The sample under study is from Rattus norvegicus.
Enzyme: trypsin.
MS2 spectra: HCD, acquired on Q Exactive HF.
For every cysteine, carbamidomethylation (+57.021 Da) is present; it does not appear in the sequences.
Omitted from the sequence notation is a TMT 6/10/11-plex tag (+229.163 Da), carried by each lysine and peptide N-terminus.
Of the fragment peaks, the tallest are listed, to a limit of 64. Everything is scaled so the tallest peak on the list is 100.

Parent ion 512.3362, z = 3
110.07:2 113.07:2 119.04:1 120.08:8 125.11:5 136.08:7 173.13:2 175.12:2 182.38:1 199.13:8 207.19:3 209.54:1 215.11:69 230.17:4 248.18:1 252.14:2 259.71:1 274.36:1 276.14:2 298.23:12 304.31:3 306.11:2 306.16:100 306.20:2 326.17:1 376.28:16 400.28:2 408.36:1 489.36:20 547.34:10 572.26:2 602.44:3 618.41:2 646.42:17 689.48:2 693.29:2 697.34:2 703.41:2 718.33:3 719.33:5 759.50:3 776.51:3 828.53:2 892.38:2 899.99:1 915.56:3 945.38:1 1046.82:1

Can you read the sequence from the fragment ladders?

The 3+ precursor at m/z 512.3362 corresponds to a neutral mass of 1533.987 Da.

Take water plus a proton (19.018) as the start and read the y series from the C-terminus:
y1 376.28: +357.26 = K(+229.16)
y2 489.36: +113.08 = L/I
y3 602.44: +113.08 = L/I
y4 689.48: +87.04 = S
y5 776.51: +87.03 = S
From the final y ion to the whole peptide (MH+): 758.48 = a gap (residues unknown)

b series, N-terminal residue first, counted from a proton (1.007):
b2 400.28: +399.27 = a gap, perhaps A + V, or G + L/I, after taking off the terminal +229.16
b3 547.34: +147.06 = F
b4 646.42: +99.08 = V
b5 759.50: +113.08 = L/I

These steps get as far as [399.27 Da]FVLSSLLK, leaving the gaps open. Any L could be I.

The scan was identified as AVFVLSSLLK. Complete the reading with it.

(tmt)-AV weighs 399.268, for the gap of 399.27.
The peptide's calculated mass is 1533.990 Da.

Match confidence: probable, 90%
Fragment assignments:
120.08	imm. F
230.17	cleaved tag
376.28	y_1
400.28	b_2
489.36	y_2
547.34	b_3
602.44	y_3
646.42	b_4
689.48	y_4
759.50	b_5
776.51	y_5
915.56	b_7-18